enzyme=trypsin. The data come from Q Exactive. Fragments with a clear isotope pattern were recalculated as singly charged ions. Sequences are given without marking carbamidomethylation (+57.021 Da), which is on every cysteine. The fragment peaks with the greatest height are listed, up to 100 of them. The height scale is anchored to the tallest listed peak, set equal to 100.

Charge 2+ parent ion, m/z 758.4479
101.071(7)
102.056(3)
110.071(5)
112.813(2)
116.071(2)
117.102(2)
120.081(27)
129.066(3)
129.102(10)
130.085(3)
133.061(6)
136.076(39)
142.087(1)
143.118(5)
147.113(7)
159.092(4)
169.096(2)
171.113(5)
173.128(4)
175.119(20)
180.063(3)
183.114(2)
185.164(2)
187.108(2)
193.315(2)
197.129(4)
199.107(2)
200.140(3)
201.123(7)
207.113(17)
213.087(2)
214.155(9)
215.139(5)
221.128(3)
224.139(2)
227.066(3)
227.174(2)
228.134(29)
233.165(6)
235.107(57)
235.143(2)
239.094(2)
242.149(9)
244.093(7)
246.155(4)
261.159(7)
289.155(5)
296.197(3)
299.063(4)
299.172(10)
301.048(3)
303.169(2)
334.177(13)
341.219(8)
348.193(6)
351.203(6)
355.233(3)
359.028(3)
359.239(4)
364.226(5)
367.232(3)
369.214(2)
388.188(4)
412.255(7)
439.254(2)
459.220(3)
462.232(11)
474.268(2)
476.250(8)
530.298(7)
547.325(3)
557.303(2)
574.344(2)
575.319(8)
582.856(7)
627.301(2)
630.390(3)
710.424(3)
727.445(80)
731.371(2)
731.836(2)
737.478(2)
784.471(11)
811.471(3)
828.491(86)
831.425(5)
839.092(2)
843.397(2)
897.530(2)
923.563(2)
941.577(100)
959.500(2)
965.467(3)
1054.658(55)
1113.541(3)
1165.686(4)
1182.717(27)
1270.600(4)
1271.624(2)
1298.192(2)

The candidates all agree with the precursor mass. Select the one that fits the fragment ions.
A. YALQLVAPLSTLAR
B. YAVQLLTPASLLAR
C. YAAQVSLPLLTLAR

B, sequence YAVQLLTPASLLAR. Matched ions (b and y): 8 for A, 14 for B and 4 for C.

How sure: confident, 99%
Fragment ions: 175.119 (y1); 246.155 (y2); 359.239 (y3); 630.390 (y6); 727.445 (y7); 364.226 (y7++); 828.491 (y8); 941.577 (y9); 1054.658 (y10); 1182.717 (y11); 235.107 (b2); 334.177 (b3); 462.232 (b4); 575.319 (b5); 710.424 (y7-NH3); 811.471 (y8-NH3); 923.563 (y9-H2O); 1165.686 (y11-NH3); 582.856 (y11-H2O++); 557.303 (b5-H2O); 207.113 (a2); 547.325 (a5); 143.118 (int AV-CO); 169.096 (int PA); 171.113 (int AV); 173.128 (int SL-CO); 183.114 (int SL-H2O); 197.129 (int LT-H2O); 199.107 (int TP); 200.140 (int VQ-CO); 201.123 (int SL); 214.155 (int QL-CO); 215.139 (int LT); 227.174 (int LL); 228.134 (int VQ); 242.149 (int QL); 299.172 (int AVQ); 341.219 (int VQL); 355.233 (int QLL); 369.214 (int PASL); 412.255 (int AVQL); 101.071 (imm(Q)); 136.076 (imm(Y))